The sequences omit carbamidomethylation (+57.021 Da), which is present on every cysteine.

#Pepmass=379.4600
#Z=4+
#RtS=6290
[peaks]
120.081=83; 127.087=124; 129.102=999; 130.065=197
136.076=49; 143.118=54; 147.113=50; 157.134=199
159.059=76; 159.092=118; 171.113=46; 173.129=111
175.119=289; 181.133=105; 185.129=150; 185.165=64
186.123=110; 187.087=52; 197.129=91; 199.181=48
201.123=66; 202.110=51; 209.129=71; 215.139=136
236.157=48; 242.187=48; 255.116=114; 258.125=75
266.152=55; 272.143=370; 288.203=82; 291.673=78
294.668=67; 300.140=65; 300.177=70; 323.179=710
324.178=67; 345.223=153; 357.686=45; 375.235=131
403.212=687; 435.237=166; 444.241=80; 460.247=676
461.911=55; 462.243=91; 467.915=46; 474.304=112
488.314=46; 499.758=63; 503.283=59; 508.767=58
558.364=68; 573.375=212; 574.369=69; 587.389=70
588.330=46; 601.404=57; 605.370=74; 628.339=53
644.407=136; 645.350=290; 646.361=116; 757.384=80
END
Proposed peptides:
  LKAWEEIGGKPMR [0.99]
Modified residues: none
Share of listed intensity explained: 31%
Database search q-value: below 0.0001
Neutral mass: 1513.811 Da
Ions assigned:
mz,ion
159.092,immonium W
175.119,y1
202.110,y3++
242.187,b2
294.668,y5++
323.179,y6++
403.212,y3
435.237,y8-H2O++
444.241,y8++
467.915,y12+++
499.758,y9-H2O++
508.767,y9++
588.330,y5
645.350,y6
757.384,b6

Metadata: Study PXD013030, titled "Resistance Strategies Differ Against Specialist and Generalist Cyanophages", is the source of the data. Proteins were proteolysed with trypsin. Instrument: Q Exactive (fragmentation by HCD).